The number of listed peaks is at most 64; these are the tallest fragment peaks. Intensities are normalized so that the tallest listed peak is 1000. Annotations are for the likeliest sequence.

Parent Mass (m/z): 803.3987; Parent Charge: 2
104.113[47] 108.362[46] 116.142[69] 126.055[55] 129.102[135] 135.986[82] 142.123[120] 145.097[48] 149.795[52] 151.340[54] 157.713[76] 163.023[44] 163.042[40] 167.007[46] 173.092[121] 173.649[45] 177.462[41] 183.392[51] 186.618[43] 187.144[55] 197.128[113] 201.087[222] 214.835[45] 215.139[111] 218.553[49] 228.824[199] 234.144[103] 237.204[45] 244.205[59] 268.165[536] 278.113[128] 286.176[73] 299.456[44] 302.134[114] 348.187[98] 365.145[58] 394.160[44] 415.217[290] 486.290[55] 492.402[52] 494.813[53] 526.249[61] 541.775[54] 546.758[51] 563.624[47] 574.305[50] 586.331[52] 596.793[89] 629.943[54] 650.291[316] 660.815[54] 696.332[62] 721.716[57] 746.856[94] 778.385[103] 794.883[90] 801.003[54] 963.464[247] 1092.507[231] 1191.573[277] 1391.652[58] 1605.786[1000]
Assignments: y2 234.144 | y3 348.187 | y5 650.291 | y6 778.385 | y8 963.464 | y9 1092.507 | y9²⁺ 546.758 | y10 1191.573 | y11²⁺ 660.815 | y12 1391.652 | y12²⁺ 696.332 | y13²⁺ 746.856 | b2 215.139 | b3 286.176 | b4 415.217 | y1-H2O 129.102 | b2-H2O 197.128 | b3-H2O 268.165 | a2 187.144 | parent-NH3²⁺ 794.883 | parent 1605.786 | int. TA-CO 145.097 | int. TA 173.092 | int. AE 201.087 | int. TAE 302.134
Call: LTAEVENAKC(+71.04)QNSK
ID confidence: 75%
Measured neutral mass: 1604.783 Da

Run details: The sample comes from Mus musculus. The digesting enzyme was trypsin. MS/MS acquired on Q Exactive HF. These are deconvoluted peaks, so an ion of higher charge, the precursor included, can appear at its 1+ m/z.